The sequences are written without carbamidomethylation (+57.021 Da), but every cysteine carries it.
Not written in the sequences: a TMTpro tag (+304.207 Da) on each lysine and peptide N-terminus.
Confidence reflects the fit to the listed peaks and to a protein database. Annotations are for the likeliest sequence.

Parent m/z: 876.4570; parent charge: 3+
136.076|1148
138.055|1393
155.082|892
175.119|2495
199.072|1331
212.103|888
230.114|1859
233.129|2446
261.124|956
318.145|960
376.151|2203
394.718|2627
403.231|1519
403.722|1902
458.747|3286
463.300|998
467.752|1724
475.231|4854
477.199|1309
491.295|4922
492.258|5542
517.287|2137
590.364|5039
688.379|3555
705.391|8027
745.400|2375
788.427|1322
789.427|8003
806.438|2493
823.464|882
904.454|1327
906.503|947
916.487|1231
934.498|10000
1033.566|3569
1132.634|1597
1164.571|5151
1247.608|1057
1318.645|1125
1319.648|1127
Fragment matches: y(1) = 175.119 | y(4) = 492.258 | y(6) = 688.379 | y(7) = 789.427 | y(8) = 904.454 | y(10) = 1164.571 | b(1) = 491.295 | b(2) = 590.364 | b(3) = 705.391 | b(4) = 806.438 | b(5) = 934.498 | b(6) = 1033.566 | b(7) = 1132.634 | y(4)-NH3 = 475.231 | y(11)-CH4SO = 1247.608 | y(12)-CH4SO = 1318.645 | b(4)-H2O = 788.427 | b(5)-H2O = 916.487 | a(1) = 463.300 | a(5) = 906.503 | int(PG) = 155.082 | int(TQ-H2O) = 212.103 | int(TQ) = 230.114 | int(PY-CO) = 233.129 | int(PY) = 261.124 | int(PGY) = 318.145 | int(PYD) = 376.151 | int(PYDT) = 477.199 | Imm-Y = 136.076 | y(12)-CH4SO 13C = 1319.648
Sequence: WVDTQVVLAM(ox)PYDTPVPGYR 0.99
Modified residues: oxidation on M10 | Elemental formula: C115[13C]7H184N26[15N]2O34S | Calculated monoisotopic mass: 2626.3426 Da | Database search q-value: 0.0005 | Precursor neutral mass: 2626.349 Da | Residues whose order the peaks leave open: L8-M10, P11-Y12, P15-V16, P17-Y19

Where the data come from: The material is from Rattus norvegicus. Recorded for this sample: material: whole brain. The proteins had been digested by trypsin. Tandem mass spectra were obtained on Orbitrap Fusion by means of HCD fragmentation.